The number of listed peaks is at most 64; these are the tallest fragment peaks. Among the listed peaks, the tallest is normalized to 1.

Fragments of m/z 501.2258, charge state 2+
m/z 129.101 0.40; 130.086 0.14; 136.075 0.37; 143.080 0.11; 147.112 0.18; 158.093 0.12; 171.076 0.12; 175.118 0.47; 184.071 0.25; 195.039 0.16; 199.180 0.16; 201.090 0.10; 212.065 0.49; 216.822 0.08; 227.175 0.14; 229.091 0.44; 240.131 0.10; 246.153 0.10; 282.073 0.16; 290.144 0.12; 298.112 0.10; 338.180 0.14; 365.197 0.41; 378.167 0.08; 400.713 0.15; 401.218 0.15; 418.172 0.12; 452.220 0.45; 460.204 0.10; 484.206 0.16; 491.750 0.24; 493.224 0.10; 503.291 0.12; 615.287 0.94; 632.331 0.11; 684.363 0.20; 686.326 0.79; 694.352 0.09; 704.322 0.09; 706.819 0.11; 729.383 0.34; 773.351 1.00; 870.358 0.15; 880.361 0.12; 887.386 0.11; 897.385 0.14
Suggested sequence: NNSAYNYR, confident, 99%
Modified residues: none | Error: +0.8 ppm | Cleavages seen: 7 of 7 | Protein match: Protein farnesyltransferase/geranylgeranyltransferase type-1 subunit alpha (fnta-1, O44501) | Residues: 182-189 | Protein's organism: Caenorhabditis elegans | Neutral mass: 1000.437 Da | Residues the ladder does not order: none
Peak annotations:
m/z 129.101 0.40 (n/a); 130.086 0.14 (n/a); 136.075 0.37 (immonium Y); 143.080 0.11 (n/a); 147.112 0.18 (n/a); 158.093 0.12 (y1-NH3); 171.076 0.12 (n/a); 175.118 0.47 (y1); 184.071 0.25 (n/a); 195.039 0.16 (n/a); 199.180 0.16 (n/a); 201.090 0.10 (n/a); 212.065 0.49 (b2-NH3); 216.822 0.08 (n/a); 227.175 0.14 (n/a); 229.091 0.44 (b2); 240.131 0.10 (n/a); 246.153 0.10 (n/a); 282.073 0.16 (n/a); 290.144 0.12 (n/a); 298.112 0.10 (b3-H2O); 338.180 0.14 (y2); 365.197 0.41 (n/a); 378.167 0.08 (n/a); 400.713 0.15 (n/a); 401.218 0.15 (n/a); 418.172 0.12 (n/a); 452.220 0.45 (y3); 460.204 0.10 (n/a); 484.206 0.16 (n/a); 491.750 0.24 (n/a); 493.224 0.10 (n/a); 503.291 0.12 (n/a); 615.287 0.94 (y4); 632.331 0.11 (n/a); 684.363 0.20 (n/a); 686.326 0.79 (y5); 694.352 0.09 (n/a); 704.322 0.09 (n/a); 706.819 0.11 (n/a); 729.383 0.34 (n/a); 773.351 1.00 (y6); 870.358 0.15 (y7-NH3); 880.361 0.12 (n/a); 887.386 0.11 (y7); 897.385 0.14 (n/a)

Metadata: Organism of origin: Caenorhabditis elegans. Sample details: material: embryos; treatment: heat stress (26 °C); extract: GFP-Trap immunoprecipitation. Protease used: trypsin. Tandem mass spectra were obtained on Orbitrap Exploris 480 by means of HCD fragmentation.